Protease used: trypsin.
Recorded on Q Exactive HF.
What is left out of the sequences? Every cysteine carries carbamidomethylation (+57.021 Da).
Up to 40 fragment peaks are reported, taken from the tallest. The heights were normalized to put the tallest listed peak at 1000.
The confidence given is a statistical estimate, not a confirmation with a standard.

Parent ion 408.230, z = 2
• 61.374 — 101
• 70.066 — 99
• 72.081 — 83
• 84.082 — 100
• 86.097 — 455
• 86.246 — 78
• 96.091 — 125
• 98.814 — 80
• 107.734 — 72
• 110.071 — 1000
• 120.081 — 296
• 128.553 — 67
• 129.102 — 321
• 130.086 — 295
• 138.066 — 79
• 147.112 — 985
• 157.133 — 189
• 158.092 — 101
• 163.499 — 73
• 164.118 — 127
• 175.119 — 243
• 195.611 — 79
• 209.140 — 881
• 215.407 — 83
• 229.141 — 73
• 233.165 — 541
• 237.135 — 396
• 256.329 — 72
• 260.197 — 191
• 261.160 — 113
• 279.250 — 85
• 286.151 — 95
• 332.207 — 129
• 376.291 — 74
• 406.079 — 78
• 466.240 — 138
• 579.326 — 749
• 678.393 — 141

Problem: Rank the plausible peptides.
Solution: HVLYAGR
Estimated probability: 95%

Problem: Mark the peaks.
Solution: immonium V at 72.081 | immonium L/I at 86.097 | immonium H at 110.071 | y1-NH3+ at 158.092 | y1+ at 175.119 | a2+ at 209.140 | b2+ at 237.135 | y3-NH3+ at 286.151 | b3-H2O+ at 332.207 | y4+ at 466.240 | y5+ at 579.326 | y6+ at 678.393

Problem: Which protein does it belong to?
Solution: 2-oxoglutarate dehydrogenase, mitochondrial (ASPBRDRAFT_43970, A0A1L9UH99), residues 1011 to 1017.

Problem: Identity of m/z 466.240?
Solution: The m/z 466.240 peak is y4+, meaning the last 4 residues (YAGR), charge 1+.

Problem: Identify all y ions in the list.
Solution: y1, y4, y5 and y6.

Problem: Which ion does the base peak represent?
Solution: The m/z 110.071 peak is immonium H, meaning the immonium ion of histidine.